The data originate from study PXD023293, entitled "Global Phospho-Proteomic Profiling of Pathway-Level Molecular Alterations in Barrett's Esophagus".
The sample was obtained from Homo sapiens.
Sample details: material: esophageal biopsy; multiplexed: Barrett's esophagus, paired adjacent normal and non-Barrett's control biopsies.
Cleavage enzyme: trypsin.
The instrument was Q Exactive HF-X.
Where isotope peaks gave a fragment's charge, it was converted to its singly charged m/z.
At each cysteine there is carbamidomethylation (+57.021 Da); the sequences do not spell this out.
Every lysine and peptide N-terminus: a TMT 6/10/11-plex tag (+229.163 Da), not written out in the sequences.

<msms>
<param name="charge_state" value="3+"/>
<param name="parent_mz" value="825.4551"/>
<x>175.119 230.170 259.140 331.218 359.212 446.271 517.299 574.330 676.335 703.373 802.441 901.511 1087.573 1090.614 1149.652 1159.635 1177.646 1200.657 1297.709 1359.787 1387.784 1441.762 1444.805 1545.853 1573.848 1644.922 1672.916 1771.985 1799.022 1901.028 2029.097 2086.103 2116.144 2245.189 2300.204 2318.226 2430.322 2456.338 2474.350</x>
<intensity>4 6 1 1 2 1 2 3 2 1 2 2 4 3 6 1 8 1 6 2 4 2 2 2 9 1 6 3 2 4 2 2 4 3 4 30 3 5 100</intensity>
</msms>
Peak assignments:
ion	m/z
p	2474.350
b11	1573.848
b7	1177.646
b12	1672.916
y12	1297.709
a7	1149.652
tag ion	230.170
y10	1087.573
b9	1387.784
b14	1901.028
y18	2116.144
y1	175.119
b13	1771.985
y5	574.330
b6	1090.614
y8	901.511
y7	802.441
b15	2029.097
b1	359.212
y14	1441.762
a9	1359.787
b10	1444.805
y15	1799.022
a11	1545.853
b5++	517.299
b16	2086.103
b4	676.335
a1	331.218
y4	446.271
y2-NH3	259.140
y11	1200.657
y6	703.373
b7-H2O	1159.635
a12	1644.922
Shortlist:
#1 ESTEKGSPLGEVVEQGITR, probability 99%
Elemental formula: C100[13C]8H182N26[15N]2O37 | Theoretical neutral mass: 2473.3430 Da | Precursor mass error: +0.2 ppm | Explained intensity: 82% | Source protein: Small ribosomal subunit protein mS29 (DAP3, P51398) | Precursor neutral mass: 2473.343 Da | Residues the ladder does not order: S2-E4, I17-T18